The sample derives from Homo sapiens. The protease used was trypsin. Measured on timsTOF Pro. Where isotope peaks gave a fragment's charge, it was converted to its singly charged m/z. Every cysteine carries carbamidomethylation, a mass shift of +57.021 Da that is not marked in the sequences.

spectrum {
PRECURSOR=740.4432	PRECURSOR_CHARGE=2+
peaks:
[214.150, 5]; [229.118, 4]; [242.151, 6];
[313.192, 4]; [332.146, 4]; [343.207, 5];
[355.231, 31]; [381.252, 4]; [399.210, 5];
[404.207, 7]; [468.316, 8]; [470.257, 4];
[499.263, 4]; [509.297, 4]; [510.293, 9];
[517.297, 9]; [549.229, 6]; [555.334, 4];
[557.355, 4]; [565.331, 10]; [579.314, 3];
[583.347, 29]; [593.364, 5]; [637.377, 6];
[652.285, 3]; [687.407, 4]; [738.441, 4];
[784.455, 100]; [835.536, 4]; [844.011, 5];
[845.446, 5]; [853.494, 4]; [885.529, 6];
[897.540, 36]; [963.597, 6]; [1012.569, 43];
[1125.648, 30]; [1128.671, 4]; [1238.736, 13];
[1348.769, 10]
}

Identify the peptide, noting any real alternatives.
IQLLDLPGIIEGAK - almost certain

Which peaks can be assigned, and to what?
404.207 y4, 517.297 y5, 687.407 y7, 784.455 y8, 897.540 y9, 1012.569 y10, 1125.648 y11, 1238.736 y12, 242.151 b2, 355.231 b3, 468.316 b4, 583.347 b5, 963.597 b9, 1348.769 y13-H2O, 565.331 b5-H2O, 229.118 int(LD), 381.252 int(LPGI), 510.293 int(PGIIE)

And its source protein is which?
Developmentally-regulated GTP-binding protein 1 (DRG1, Q9Y295), residues 113 to 126.